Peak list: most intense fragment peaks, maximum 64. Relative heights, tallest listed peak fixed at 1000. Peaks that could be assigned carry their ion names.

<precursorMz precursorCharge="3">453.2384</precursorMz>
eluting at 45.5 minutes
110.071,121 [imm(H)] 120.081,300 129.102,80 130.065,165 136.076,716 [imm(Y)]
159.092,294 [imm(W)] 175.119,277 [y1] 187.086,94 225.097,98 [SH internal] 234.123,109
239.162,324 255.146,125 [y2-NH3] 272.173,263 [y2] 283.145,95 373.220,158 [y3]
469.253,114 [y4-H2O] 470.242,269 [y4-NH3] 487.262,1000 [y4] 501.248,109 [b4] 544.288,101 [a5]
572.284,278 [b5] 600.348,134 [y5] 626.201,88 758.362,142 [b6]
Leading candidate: YSHLAWINTPR
Match confidence: confident, 99%
Lower-ranked matches: none in contention
Error: -0.4 ppm
Explained intensity: 77%
Precursor neutral mass: 1356.693 Da
Stretches of unproven order: Y1-L4

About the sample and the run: The proteins packaged in purified particles of medusavirus, a large DNA virus from hot spring water that infects Acanthamoeba, were identified. A single shotgun proteomics run of the purified virions was acquired. Conditions of this sample: organism: Medusavirus; material: purified virus particles; extract: whole virion proteins, tryptic digest; genome: AP018495. Peptides were generated by digestion with trypsin. Instrument of acquisition: Q Exactive Plus.